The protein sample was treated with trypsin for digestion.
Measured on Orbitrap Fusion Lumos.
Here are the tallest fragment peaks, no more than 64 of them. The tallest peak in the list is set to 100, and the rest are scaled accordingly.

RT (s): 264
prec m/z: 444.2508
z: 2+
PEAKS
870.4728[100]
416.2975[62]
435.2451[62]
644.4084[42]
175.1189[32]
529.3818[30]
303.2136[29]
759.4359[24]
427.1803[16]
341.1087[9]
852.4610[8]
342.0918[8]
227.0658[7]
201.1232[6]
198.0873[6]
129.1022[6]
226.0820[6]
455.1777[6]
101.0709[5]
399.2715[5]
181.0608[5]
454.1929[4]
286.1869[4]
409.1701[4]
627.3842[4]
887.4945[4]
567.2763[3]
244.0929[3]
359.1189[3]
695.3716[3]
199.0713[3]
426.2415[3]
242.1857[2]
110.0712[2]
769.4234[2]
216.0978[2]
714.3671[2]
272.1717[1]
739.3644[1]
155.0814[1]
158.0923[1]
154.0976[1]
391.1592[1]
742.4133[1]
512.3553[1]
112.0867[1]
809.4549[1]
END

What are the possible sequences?
QDDILKR (confidence 99%)

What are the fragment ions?
m/z 416.2975: y3
m/z 435.2451: parent-H2O++
m/z 644.4084: y5
m/z 175.1189: y1
m/z 529.3818: y4
m/z 303.2136: y2
m/z 759.4359: y6
m/z 341.1087: b3-H2O
m/z 342.0918: b3-NH3
m/z 227.0658: b2-NH3
m/z 226.0820: b2-H2O
m/z 455.1777: b4-NH3
m/z 101.0709: a1
m/z 399.2715: y3-NH3
m/z 454.1929: b4-H2O
m/z 286.1869: y2-NH3
m/z 627.3842: y5-NH3
m/z 887.4945: parent
m/z 567.2763: b5-H2O
m/z 244.0929: b2
m/z 359.1189: b3
m/z 695.3716: b6-H2O
m/z 242.1857: int LK
m/z 216.0978: a2
m/z 158.0923: y1-NH3
m/z 742.4133: y6-NH3
m/z 512.3553: y4-NH3
m/z 112.0867: imm. R-NH3

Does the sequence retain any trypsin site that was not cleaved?
1, after K6.

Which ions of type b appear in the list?
b2 and b3.

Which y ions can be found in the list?
y1, y2, y3, y4, y5 and y6.

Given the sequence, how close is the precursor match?
Theoretical m/z 444.2509; mass error -0.2 ppm.